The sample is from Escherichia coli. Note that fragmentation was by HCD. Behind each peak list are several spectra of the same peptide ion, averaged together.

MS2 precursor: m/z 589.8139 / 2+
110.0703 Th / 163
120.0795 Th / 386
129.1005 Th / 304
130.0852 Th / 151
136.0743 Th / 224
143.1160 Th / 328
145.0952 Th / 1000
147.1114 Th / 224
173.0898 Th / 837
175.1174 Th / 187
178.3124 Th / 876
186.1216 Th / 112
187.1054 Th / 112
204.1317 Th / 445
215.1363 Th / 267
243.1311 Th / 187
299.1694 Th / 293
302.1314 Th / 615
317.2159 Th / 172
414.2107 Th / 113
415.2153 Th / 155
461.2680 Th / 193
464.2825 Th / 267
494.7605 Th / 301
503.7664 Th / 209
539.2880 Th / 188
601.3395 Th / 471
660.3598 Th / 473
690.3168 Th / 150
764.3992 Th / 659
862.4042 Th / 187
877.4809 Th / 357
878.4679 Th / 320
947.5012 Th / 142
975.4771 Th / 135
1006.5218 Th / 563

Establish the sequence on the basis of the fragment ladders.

The precursor ion at m/z 589.8139 carries charge 2+, so its neutral mass is 1177.613 Da.

Here is the y series, read from the C-terminus and starting from water plus a proton (19.018):
y1 147.1114: +128.0936 = K
y2 204.1317: +57.0203 = G
y3 317.2159: +113.0842 = L/I
y4 464.2825: +147.0666 = F
y5 601.3395: +137.0570 = H
y6 764.3992: +163.0597 = Y
y7 877.4809: +113.0817 = L/I
y8 1006.5218: +129.0409 = E
From the last y ion to the whole peptide (MH+): 172.10 = perhaps A + T (order unknown)

b series, N-terminal end first, starting from the mass of a proton (1.007):
b2 173.0898: +172.0825 = perhaps A + T (order unknown)
b3 302.1314: +129.0416 = E
b4 415.2153: +113.0839 = L/I
b 862.4042: +447.1889 = a gap of unknown composition
b 975.4771: +113.0729 = L/I
The gap from the last b ion to the whole peptide (MH+, less water) is 185.13, which corresponds to perhaps G + K (order unknown)

These steps get as far as [172.0825]ELYHFLGK, leaving the gaps open. L stands for leucine or isoleucine, which have the same mass.

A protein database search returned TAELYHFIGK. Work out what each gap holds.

172.0825 Da is TA, whose residues add up to 172.085.
The peptide's calculated mass is 1177.613 Da.

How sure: 99%
Annotation:
- y1 +K, 147.1114
- y2 +G, 204.1317
- y3 +I, 317.2159
- y4 +F, 464.2825
- y5 +H, 601.3395
- y6 +Y, 764.3992
- y7 +L, 877.4809
- y8 +E, 1006.5218
- y8²⁺, 503.7664
- y9²⁺ +A, 539.2880
- b2 +TA, 173.0898
- b3 +E, 302.1314
- b4 +L, 415.2153
- b7 +YHF, 862.4042
- b8 +I, 975.4771
- y1-H2O, 129.1005
- y1-NH3, 130.0852
- y2-H2O, 186.1216
- y2-NH3, 187.1054
- y8-H2O²⁺, 494.7605
- a2, 145.0952
- a8, 947.5012
- int(EL-CO), 215.1363
- int(EL), 243.1311
- int(LYH), 414.2107
- immonium H, 110.0703
- immonium F, 120.0795
- immonium Y, 136.0743